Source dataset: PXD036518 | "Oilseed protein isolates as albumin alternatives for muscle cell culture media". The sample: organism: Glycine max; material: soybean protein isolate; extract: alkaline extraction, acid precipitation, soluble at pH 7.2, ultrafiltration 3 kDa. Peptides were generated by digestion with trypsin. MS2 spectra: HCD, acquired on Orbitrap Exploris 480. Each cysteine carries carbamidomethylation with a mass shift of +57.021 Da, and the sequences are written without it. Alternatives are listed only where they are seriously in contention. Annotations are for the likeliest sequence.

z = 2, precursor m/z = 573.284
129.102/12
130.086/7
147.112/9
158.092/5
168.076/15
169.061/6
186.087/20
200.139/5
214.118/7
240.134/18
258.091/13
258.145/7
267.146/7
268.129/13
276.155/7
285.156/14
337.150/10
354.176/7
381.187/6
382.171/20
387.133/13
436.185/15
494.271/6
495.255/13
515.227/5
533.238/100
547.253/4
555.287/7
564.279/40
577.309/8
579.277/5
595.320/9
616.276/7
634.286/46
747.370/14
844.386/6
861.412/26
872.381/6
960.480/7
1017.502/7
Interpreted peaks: {"147.112": "y1", "276.155": "y2", "436.185": "y3", "533.238": "y4", "634.286": "y5", "747.370": "y6", "861.412": "y7", "960.480": "y8", "1017.502": "y9", "186.087": "b2", "285.156": "b3", "129.102": "y1-H2O", "130.086": "y1-NH3", "258.145": "y2-H2O", "515.227": "y4-H2O", "616.276": "y5-H2O", "844.386": "y7-NH3", "168.076": "b2-H2O", "169.061": "b2-NH3", "267.146": "b3-H2O", "268.129": "b3-NH3", "381.187": "b4-H2O", "382.171": "b4-NH3", "494.271": "b5-H2O", "495.255": "b5-NH3", "595.320": "b6-H2O", "158.092": "a2", "564.279": "prec-H2O^2+", "214.118": "internal VN", "258.091": "internal PC", "387.133": "internal PCE"}
Best hit: QGVNLTPCEK
Posterior probability: 99%
Observed mass: 1144.553 Da | Residues whose order the peaks leave open: none